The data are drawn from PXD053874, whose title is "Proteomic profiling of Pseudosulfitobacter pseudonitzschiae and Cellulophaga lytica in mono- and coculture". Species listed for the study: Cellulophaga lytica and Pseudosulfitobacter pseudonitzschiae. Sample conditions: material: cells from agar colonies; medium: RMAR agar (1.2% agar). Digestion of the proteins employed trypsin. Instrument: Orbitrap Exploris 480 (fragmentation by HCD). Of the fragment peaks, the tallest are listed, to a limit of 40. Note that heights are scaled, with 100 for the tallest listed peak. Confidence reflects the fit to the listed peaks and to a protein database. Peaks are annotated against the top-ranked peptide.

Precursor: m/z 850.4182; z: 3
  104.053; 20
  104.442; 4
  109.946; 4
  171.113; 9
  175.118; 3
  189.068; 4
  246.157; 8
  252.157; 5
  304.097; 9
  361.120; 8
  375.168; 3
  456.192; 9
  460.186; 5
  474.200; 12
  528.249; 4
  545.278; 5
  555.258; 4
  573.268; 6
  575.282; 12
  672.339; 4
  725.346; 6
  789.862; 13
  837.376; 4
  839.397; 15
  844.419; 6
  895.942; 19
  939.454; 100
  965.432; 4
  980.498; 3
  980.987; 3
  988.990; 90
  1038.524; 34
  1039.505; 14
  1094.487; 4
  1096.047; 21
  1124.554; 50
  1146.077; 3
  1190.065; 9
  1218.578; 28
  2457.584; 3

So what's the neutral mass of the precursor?
Neutral mass = 3 × (m/z − 1.00728) = 2548.233 Da.

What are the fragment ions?
y1 175.118 | y2 246.157 | y5 575.282 | y7 837.376 | y8 965.432 | y9 1094.487 | y12^2 725.346 | y13^2 789.862 | y14^2 839.397 | y15^2 895.942 | y16^2 939.454 | y17^2 988.990 | y18^2 1038.524 | y19^2 1096.047 | y20^2 1124.554 | y21^2 1190.065 | y22^2 1218.578 | b2 171.113 | b5 474.200 | b6 573.268 | b7 672.339 | b5-H2O 456.192 | b6-H2O 555.258 | a6 545.278 | prec-H2O^3 844.419 | internal-GM 189.068 | internal-MGD 304.097 | internal-GMGD 361.120 | imm(M) 104.053

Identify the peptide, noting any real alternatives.
LGMGDVVSLVERAQEQFDEAEAR - almost certain, 99%

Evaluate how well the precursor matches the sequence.
Error +3.9 ppm vs. calculated m/z 850.4149.

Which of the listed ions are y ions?
y1, y2, y5, y7, y8, y9, y12, y13, y14, y15, y16, y17, y18, y19, y20, y21 and y22.

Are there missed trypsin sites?
The sequence shows 1: after R12.

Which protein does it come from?
Signal recognition particle protein (ffh, F0RF31, Cellulophaga lytica), residues 294 to 316.